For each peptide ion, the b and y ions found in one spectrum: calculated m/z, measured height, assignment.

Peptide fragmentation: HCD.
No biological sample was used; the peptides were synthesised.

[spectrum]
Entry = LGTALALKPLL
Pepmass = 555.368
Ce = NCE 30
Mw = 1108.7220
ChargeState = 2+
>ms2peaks
#1 132.1019	21 = y1
#2 171.1128	20 = b2
#3 245.1860	10 = y2
#4 272.1605	29 = b3
#5 342.2387	100 = y3
#6 343.1976	27 = b4
#7 384.2731	10 = y7^2+
#8 456.2816	10 = b5
#9 470.3337	42 = y4
#10 489.8210	20 = b10^2+
#11 527.3188	16 = b6
#12 583.4178	38 = y5
#13 640.4028	5 = b7
#14 654.4549	85 = y6
#15 767.5389	62 = y7
#16 838.5760	25 = y8
#17 865.5505	3 = b9
#18 939.6237	3 = y9
#19 978.6346	7 = b10
#20 996.6452	18 = y10

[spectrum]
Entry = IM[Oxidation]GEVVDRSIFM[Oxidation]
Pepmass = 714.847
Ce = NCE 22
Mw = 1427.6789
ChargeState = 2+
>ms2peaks
#1 166.0532	44 = y1
#2 261.1267	60 = b2
#3 313.1216	100 = y2
#4 318.1482	8 = b3
#5 426.2057	5 = y3
#6 447.1908	29 = b4
#7 502.2475	3 = b9^2+
#8 513.2377	4 = y4
#9 546.2592	21 = b5
#10 558.7896	9 = b10^2+
#11 584.7870	2 = y10^2+
#12 632.3237	17 = b11^2+
#13 645.3276	12 = b6
#14 658.3047	26 = y11^2+
#15 669.3389	9 = y5
#16 760.3546	4 = b7
#17 784.3658	25 = y6
#18 883.4342	35 = y7
#19 916.4557	3 = b8
#20 982.5026	23 = y8
#21 1003.4877	6 = b9
#22 1111.5452	3 = y9
#23 1116.5718	41 = b10
#24 1168.5667	55 = y10
#25 1263.6401	18 = b11
#26 1315.6021	2 = y11

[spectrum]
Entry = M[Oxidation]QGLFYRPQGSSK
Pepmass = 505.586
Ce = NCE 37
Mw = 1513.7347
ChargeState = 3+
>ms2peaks
#1 147.1128	64 = y1
#2 234.1448	46 = y2
#3 276.1013	29 = b2
#4 302.1585	7 = y6^2+
#5 321.1768	13 = y3
#6 333.1227	18 = b3
#7 378.1983	22 = y4
#8 380.2090	14 = y7^2+
#9 461.7407	93 = y8^2+
#10 506.2569	8 = y5
#11 535.2749	100 = y9^2+
#12 569.2791	6 = b9^2+
#13 591.8170	38 = y10^2+
#14 603.3097	65 = y6
#15 620.3276	74 = y11^2+
#16 684.3569	4 = y12^2+
#17 759.4108	19 = y7
#18 922.4741	48 = y8
#19 1069.5425	39 = y9

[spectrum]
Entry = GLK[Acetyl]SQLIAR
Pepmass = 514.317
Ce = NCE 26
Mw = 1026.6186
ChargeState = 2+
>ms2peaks
#1 171.1128	13 = b2
#2 175.1190	6 = y1
#3 246.1561	18 = y2
#4 341.2183	39 = b3
#5 359.2401	12 = y3
#6 428.2504	5 = b4
#7 429.2638	62 = y7^2+
#8 472.3242	14 = y4
#9 485.8058	4 = y8^2+
#10 556.3090	1 = b5
#11 600.3828	20 = y5
#12 669.3930	5 = b6
#13 687.4148	100 = y6
#14 782.4771	3 = b7
#15 853.5142	1 = b8
#16 857.5203	37 = y7

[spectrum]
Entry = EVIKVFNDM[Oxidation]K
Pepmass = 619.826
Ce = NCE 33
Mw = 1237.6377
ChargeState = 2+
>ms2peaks
#1 147.1128	20 = y1
#2 229.1183	100 = b2
#3 294.1482	67 = y2
#4 342.2024	14 = b3
#5 409.1751	11 = y3
#6 449.2286	24 = y7^2+
#7 470.2973	7 = b4
#8 505.7706	18 = y8^2+
#9 523.2181	19 = y4
#10 555.3048	4 = y9^2+
#11 569.3657	26 = b5
#12 670.2865	56 = y5
#13 716.4341	6 = b6
#14 769.3549	64 = y6
#15 830.4771	2 = b7
#16 897.4499	46 = y7
#17 945.5040	15 = b8
#18 1010.5339	21 = y8
#19 1092.5394	2 = b9

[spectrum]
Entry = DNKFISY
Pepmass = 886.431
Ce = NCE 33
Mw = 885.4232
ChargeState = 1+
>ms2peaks
#1 182.0812	2 = y1
#2 230.0771	10 = b2
#3 269.1132	6 = y2
#4 358.1721	29 = b3
#5 505.2405	100 = b4
#6 618.3246	30 = b5
#7 657.3607	5 = y5
#8 705.3566	3 = b6

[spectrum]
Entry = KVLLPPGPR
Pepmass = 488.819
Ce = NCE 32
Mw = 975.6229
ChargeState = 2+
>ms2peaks
#1 175.1190	4 = y1
#2 228.1707	7 = b2
#3 262.1530	6 = y5^2+
#4 329.1932	1 = y3
#5 341.2547	6 = b3
#6 426.2459	6 = y4
#7 454.3388	12 = b4
#8 523.2987	100 = y5
#9 636.3828	26 = y6
#10 749.4669	80 = y7
#11 848.5353	31 = y8

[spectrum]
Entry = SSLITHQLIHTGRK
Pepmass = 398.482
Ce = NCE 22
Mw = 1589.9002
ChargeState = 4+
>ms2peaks
#1 147.1128	2 = y1
#2 175.0713	16 = b2
#3 299.6746	4 = y5^2+
#4 363.8807	5 = y9^3+
#5 397.5633	24 = y10^3+
#6 411.2313	5 = b11^3+
#7 435.2580	42 = y11^3+
#8 461.2831	7 = y4
#9 472.9526	100 = y12^3+
#10 476.7880	7 = y8^2+
#11 501.9633	44 = y13^3+
#12 545.3174	11 = y9^2+
#13 595.8412	38 = y10^2+
#14 598.3420	4 = y5
#15 652.3833	13 = y11^2+

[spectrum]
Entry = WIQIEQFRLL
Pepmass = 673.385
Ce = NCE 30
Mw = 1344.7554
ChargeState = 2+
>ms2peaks
#1 132.1019	3 = y1
#2 245.1860	4 = y2
#3 300.1707	40 = b2
#4 401.2871	13 = y3
#5 428.2292	37 = b3
#6 523.8033	4 = y8^2+
#7 541.3133	4 = b4
#8 548.3555	19 = y4
#9 551.2957	1 = b8^2+
#10 676.4141	25 = y5
#11 805.4567	52 = y6
#12 918.5407	59 = y7
#13 1046.5994	100 = y8
#14 1101.5840	2 = b8
#15 1159.6833	15 = y9
#16 1214.6681	1 = b9

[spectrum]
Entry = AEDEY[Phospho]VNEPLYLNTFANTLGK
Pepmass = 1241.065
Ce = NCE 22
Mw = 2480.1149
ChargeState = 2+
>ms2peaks
#1 204.1343	14 = y2
#2 317.2183	6 = y3
#3 418.2660	8 = y4
#4 445.1565	5 = b4
#5 532.3090	8 = y5
#6 603.3461	14 = y6
#7 688.1862	25 = b5
#8 750.4145	10 = y7
#9 787.2546	30 = b6
#10 851.4622	8 = y8
#11 901.2975	14 = b7
#12 965.5051	33 = y9
#13 1018.9901	6 = y17^2+
#14 1030.3401	100 = b8
#15 1078.5891	39 = y10
#16 1141.0249	7 = y19^2+
#17 1403.5403	18 = b11
#18 1451.7893	78 = y13
#19 1516.6244	11 = b12
#20 1580.8319	9 = y14
#21 1694.8748	12 = y15

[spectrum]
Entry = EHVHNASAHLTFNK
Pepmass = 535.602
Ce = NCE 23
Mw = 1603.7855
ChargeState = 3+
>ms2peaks
#1 147.1128	12 = y1
#2 261.1557	5 = y2
#3 267.1088	46 = b2
#4 309.1432	4 = b5^2+
#5 344.6617	7 = b6^2+
#6 366.1772	27 = b3
#7 380.2110	24 = y6^2+
#8 388.1777	4 = b7^2+
#9 408.2242	3 = y3
#10 415.7296	3 = y7^2+
#11 423.6963	2 = b8^2+
#12 459.2456	4 = y8^2+
#13 492.2257	26 = b9^2+
#14 494.7642	5 = y9^2+
#15 503.2361	5 = b4
#16 509.2718	23 = y4
#17 548.7678	15 = b10^2+
#18 551.7856	23 = y10^2+
#19 599.2916	9 = b11^2+
#20 620.3151	83 = y11^2+
#21 622.3559	25 = y5
#22 669.8493	100 = y12^2+
#23 688.3162	2 = b6
#24 729.8473	22 = b13^2+
#25 759.4148	10 = y6
#26 830.4519	4 = y7
#27 846.3853	7 = b8
#28 917.4839	7 = y8
#29 1102.5640	5 = y10

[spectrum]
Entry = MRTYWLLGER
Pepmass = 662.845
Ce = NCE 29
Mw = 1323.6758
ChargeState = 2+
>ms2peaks
#1 175.1190	86 = y1
#2 288.1489	26 = b2
#3 361.1830	26 = y3
#4 474.2671	18 = y4
#5 587.3511	25 = y5
#6 597.3250	17 = y9^2+
#7 738.3392	8 = b5
#8 773.4304	39 = y6
#9 851.4233	40 = b6
#10 936.4938	46 = y7
#11 964.5073	45 = b7
#12 1021.5288	17 = b8
#13 1037.5415	100 = y8
#14 1150.5714	63 = b9

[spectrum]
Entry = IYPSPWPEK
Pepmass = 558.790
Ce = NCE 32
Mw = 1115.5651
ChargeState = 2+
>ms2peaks
#1 147.1128	6 = y1
#2 277.1547	18 = b2
#3 328.6738	15 = y5^2+
#4 372.1898	4 = y6^2+
#5 373.2082	91 = y3
#6 374.2074	9 = b3
#7 420.7162	37 = y7^2+
#8 502.2478	2 = y8^2+
#9 558.2922	8 = b5
#10 559.2875	24 = y4
#11 656.3402	81 = y5
#12 743.3723	30 = y6
#13 744.3715	10 = b6
#14 840.4250	100 = y7
#15 841.4243	36 = b7
#16 1003.4883	5 = y8